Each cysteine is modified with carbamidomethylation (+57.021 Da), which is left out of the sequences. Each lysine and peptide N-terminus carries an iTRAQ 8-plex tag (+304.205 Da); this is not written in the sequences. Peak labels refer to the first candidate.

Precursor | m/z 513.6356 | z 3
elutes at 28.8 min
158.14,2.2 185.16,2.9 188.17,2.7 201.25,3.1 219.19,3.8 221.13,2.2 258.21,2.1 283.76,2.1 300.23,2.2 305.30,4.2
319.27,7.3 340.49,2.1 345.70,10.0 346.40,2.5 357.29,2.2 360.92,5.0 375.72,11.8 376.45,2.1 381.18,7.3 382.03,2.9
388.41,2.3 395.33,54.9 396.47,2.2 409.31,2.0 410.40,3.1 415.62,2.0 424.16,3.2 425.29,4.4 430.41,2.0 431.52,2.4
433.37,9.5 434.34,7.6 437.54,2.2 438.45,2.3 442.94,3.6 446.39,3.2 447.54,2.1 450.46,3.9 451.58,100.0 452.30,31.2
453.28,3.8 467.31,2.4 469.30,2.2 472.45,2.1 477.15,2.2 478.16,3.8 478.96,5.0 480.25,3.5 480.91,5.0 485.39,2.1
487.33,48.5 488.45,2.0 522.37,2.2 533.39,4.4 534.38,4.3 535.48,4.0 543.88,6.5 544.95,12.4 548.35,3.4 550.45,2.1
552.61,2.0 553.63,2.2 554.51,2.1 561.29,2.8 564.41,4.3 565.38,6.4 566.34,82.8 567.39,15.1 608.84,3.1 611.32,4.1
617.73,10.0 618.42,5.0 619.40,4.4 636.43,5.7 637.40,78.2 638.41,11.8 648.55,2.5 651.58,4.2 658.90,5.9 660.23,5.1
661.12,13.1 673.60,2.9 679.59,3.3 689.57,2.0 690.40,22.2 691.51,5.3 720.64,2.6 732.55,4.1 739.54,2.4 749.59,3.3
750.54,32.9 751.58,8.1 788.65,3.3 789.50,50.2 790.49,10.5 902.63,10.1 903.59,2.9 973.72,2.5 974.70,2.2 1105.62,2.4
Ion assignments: 566.34 [y2 +DK], 637.40 [y3 +A], 750.54 [y4 +I], 375.72 [y4++], 425.29 [y5++ +V], 433.37 [b1 +Q], 561.29 [b2 +Q], 690.40 [b3 +E], 345.70 [b3++], 789.50 [b4 +V], 395.33 [b4++], 902.63 [b5 +I], 973.72 [b6 +A], 487.33 [b6++], 548.35 [y2-H2O], 533.39 [a2], 451.58 [b5++ or y1], 544.95 [b7++ or y7-H2O++], 567.39 [y2 isotope], 638.41 [y3 isotope], 691.51 [b3 isotope], 751.58 [y4 isotope], 790.49 [b4 isotope], 903.59 [b5 isotope]
Best candidate: QQEVIADK
Chance of being right: 0.99
Precursor error: -4.9 ppm
Bond coverage: 6 of 7
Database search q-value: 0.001
Residues whose order the peaks leave open: D7-K8

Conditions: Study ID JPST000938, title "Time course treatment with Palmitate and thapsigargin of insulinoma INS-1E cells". Sample: Rattus rattus. Conditions of this sample: material: INS-1E insulinoma cells; strain: INS-1E. Protein digestion was performed with trypsin. Run on LTQ Orbitrap Velos, fragmented with CID. Fragment tolerance: 0.5 m/z.